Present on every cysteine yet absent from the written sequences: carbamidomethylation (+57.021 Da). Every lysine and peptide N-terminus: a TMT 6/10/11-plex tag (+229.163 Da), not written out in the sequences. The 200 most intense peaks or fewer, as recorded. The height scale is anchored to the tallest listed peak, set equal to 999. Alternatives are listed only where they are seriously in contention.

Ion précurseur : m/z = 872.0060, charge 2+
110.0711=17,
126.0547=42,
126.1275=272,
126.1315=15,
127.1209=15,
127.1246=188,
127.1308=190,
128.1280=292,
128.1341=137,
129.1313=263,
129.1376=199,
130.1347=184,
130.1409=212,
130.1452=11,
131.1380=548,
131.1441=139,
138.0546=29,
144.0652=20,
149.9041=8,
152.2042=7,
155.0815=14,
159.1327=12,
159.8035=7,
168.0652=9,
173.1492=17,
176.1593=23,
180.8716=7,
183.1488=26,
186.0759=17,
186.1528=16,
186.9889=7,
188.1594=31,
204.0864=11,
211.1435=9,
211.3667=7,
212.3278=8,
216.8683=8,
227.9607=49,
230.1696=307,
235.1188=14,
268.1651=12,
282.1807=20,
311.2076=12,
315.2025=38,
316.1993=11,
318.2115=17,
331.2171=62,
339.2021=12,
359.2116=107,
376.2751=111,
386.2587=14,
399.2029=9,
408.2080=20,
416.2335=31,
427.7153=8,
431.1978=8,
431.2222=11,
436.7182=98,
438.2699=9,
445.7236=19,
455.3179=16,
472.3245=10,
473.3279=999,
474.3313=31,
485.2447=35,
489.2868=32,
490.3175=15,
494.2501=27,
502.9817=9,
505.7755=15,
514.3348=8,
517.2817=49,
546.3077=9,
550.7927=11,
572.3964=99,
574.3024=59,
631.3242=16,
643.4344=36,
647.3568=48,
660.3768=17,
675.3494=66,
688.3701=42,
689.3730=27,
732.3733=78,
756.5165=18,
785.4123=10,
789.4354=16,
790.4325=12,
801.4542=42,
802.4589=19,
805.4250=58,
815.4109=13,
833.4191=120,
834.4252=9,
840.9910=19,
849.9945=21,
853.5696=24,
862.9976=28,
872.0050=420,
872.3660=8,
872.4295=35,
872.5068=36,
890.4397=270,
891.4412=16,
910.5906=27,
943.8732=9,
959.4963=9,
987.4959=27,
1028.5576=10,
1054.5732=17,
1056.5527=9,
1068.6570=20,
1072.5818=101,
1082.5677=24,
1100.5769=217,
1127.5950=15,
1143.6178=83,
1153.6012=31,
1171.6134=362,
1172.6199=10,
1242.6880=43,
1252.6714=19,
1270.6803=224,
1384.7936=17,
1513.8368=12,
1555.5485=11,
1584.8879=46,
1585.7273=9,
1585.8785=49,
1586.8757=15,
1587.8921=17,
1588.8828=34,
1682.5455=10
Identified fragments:
473.3279  y2
131.1380  tag reporter
872.0050  precursor^2
1171.6134  b11
230.1696  tag ion
128.1280  tag reporter
126.1275  tag reporter
890.4397  b8
129.1313  tag reporter
1270.6803  b12
1100.5769  b10
130.1409  tag reporter
129.1376  tag reporter
127.1308  tag reporter
127.1246  tag reporter
130.1347  tag reporter
131.1441  tag reporter
128.1341  tag reporter
833.4191  b7
376.2751  y1
359.2116  b1
1072.5818  a10
572.3964  y3
1143.6178  a11
732.3733  b6
675.3494  b5
331.2171  a1
574.3024  b4
805.4250  a7
517.2817  b3
647.3568  a5
1242.6880  a12
643.4344  y4
872.5068  precursor^2 isotope
489.2868  a3
416.2335  b2
1153.6012  b11-18
474.3313  y2 isotope
862.9976  precursor-18^2
910.5906  y7
987.4959  b9
183.1488  PL-28 internal
853.5696  y6
1082.5677  b10-18
1068.6570  y9
282.1807  PLA internal
1252.6714  b12-18
756.5165  y5
1384.7936  y13
891.4412  b8 isotope
455.3179  y2-18
126.1315  tag reporter
127.1209  tag reporter
155.0815  GP internal
815.4109  b7-18
268.1651  GPL internal
339.2021  GPLA internal
130.1452  tag reporter
1172.6199  b11 isotope
959.4963  a9
546.3077  a4
834.4252  b7 isotope
211.1435  PL internal
Match: EGTGTGTGPLAVPK (firm)
Chemical formula: C71[13C]8H133N17[15N]2O24
Calculated monoisotopic mass: 1741.9980 Da
Precursor mass error: -0.3 ppm
Explained intensity: 84%
Backbone bonds with an ion: 13 of 13
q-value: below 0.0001
Order not shown by the fragments: none

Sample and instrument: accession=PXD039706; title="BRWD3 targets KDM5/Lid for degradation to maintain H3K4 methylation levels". Sample origin: Drosophila melanogaster. Digestion protease: trypsin. The measurements used Orbitrap Fusion as the mass spectrometer and HCD for fragmentation.